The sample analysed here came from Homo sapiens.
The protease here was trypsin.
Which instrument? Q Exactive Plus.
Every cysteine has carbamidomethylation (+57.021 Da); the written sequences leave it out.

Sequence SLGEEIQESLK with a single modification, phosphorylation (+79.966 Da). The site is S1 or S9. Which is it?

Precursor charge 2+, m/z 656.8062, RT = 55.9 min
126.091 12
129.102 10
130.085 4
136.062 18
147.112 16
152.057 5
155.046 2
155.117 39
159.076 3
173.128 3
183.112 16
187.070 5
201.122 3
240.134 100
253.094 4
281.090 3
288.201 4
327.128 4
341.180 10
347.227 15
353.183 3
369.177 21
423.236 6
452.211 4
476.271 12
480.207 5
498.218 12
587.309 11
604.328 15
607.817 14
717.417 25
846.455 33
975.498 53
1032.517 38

There is a fit between y7 at 846.455, y8 at 975.498 and y9 at 1032.517 and S1, and none between y7 at 846.455, y8 at 975.498 and y9 at 1032.517 and S9. Modified at S1: S(ph)LGEEIQESLK.

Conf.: 99%
Ions assigned:
- 147.112: y1
- 347.227: y3
- 476.271: y4
- 604.328: y5
- 717.417: y6
- 846.455: y7
- 975.498: y8
- 1032.517: y9
- 281.090: b2
- 129.102: y1-H2O
- 130.085: y1-NH3
- 183.112: b2-H3PO4
- 240.134: b3-H3PO4
- 369.177: b4-H3PO4
- 498.218: b5-H3PO4
- 253.094: a2
- 607.817: p-H3PO4++
- 159.076: internal-GE-CO
- 173.128: internal-SL-CO
- 187.070: internal-GE
- 201.122: internal-SL